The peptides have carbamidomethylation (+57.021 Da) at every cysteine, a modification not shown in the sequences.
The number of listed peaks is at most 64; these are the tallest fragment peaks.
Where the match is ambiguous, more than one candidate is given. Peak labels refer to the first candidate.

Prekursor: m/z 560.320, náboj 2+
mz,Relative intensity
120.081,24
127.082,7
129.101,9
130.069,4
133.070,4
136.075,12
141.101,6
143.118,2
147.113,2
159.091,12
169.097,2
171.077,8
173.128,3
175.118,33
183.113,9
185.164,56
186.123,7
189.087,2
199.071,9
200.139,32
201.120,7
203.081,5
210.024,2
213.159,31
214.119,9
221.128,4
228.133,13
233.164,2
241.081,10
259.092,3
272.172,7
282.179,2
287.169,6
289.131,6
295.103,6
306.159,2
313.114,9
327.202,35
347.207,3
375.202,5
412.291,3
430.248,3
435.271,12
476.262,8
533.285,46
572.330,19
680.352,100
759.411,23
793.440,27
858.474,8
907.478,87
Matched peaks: 680.352 (y6); 907.478 (y8); 185.164 (a2); 533.285 (y5); 327.202 (b3); 175.118 (y1); 200.139 (internal NI-28); 213.159 (b2); 793.440 (y7); 120.081 (immonium F); 228.133 (internal NI); 214.119 (internal VN); 476.262 (y4); 186.123 (internal VN-28); 289.131 (y2-17); 375.202 (internal NIF); 306.159 (y2)
Possible sequences: {"LVNIFGGIMR": "99%"}
Backbone bonds with an ion: 7 of 9; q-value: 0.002; Protein: Succinate--CoA ligase [ADP-forming] subunit beta, mitochondrial (Sucla2, Q9Z2I9); Location: 374-383; Termini: one end was not made by the enzyme

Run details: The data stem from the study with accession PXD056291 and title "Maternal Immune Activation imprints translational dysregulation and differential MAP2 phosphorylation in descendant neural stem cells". Biological source: Mus musculus. Enzyme: trypsin. Instrument of acquisition: Q Exactive.